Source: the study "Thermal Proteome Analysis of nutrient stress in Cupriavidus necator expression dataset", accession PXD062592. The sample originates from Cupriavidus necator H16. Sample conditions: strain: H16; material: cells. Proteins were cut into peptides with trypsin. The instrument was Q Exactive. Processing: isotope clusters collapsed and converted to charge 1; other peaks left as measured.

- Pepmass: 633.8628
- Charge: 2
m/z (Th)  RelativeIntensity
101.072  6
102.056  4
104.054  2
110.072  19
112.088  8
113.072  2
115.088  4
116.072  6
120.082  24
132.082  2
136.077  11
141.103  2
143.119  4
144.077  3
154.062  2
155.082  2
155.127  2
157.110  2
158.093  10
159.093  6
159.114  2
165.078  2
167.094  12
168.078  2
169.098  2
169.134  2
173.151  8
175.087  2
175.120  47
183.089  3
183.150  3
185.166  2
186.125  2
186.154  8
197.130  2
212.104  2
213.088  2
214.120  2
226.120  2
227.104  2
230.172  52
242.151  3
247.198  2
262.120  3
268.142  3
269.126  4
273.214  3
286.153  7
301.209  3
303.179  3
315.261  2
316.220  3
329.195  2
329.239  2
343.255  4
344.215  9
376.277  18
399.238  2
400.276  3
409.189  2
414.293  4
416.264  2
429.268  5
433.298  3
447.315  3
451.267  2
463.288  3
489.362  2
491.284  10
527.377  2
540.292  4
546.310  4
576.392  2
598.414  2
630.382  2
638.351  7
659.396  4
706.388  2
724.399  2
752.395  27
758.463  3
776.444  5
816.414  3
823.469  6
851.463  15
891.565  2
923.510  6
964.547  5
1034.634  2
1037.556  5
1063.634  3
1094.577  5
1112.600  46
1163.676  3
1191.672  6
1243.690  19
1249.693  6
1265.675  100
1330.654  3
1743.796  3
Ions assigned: 175.120 [y1 +R], 303.179 [y2 +Q], 416.264 [y3 +I], 776.444 [y6 +FNV], 923.510 [y7 +F], 344.215 [b1 +[TMT6plex]-N], 491.284 [b2 +F], 638.351 [b3 +F], 752.395 [b4 +N], 851.463 [b5 +V], 964.547 [b6 +I], 157.110 [y1-H2O], 158.093 [y1-NH3], 286.153 [y2-NH3], 399.238 [y3-NH3], 316.220 [a1], 463.288 [a2], 724.399 [a4], 823.469 [a5], 409.189 [internal FFN], 101.072 [imm(Q)], 112.088 [imm(R-NH3)], 120.082 [imm(F)], 230.172 [intact tag]
Ranking:
1) [TMT6plex]-NFFNVIQR, 99%
PTMs: a TMT 6/10/11-plex tag on the N-terminus
Error: +2.1 ppm
Share of listed intensity explained: 38%
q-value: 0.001
Order not shown by the fragments: none